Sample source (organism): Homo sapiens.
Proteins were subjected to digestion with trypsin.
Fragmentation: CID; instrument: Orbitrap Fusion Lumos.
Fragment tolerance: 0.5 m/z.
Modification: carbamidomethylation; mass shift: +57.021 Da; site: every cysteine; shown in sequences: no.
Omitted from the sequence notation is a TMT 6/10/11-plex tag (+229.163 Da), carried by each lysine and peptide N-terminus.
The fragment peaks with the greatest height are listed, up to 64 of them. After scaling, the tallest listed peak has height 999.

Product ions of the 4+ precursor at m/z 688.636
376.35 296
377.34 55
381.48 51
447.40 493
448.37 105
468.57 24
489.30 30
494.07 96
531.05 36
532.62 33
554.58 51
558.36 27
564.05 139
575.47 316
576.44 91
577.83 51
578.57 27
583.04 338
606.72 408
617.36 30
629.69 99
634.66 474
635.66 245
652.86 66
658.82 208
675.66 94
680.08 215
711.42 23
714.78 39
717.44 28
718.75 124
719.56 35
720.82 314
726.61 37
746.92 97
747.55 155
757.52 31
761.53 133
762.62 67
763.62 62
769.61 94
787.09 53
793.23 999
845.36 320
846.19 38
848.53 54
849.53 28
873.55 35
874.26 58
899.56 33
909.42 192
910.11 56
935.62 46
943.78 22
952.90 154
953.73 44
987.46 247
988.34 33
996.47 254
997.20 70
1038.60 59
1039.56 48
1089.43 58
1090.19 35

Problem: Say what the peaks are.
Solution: {"376.35": "y1", "447.40": "y2", "575.47": "y3", "761.53": "y4", "848.53": "y5", "935.62": "y6", "658.82": "y11++", "717.44": "b5", "494.07": "b7++", "634.66": "b10++", "718.75": "b12++", "845.36": "b15++", "873.55": "b16++", "909.42": "b17++", "996.47": "b19++", "952.90": "b18++ or y17-H2O++", "377.34": "y1 iso1", "448.37": "y2 iso1", "576.44": "y3 iso1", "762.62": "y4 iso1", "849.53": "y5 iso1"}

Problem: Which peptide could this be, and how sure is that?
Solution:
1. MGPAMLRPALPAGPVGASSWQAK 0.99

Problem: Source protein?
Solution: G2 and S phase-expressed protein 1 (GTSE1, Q9NYZ3), residues 376 to 398.

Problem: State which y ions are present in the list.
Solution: y1, y2, y3, y4, y5, y6 and y11.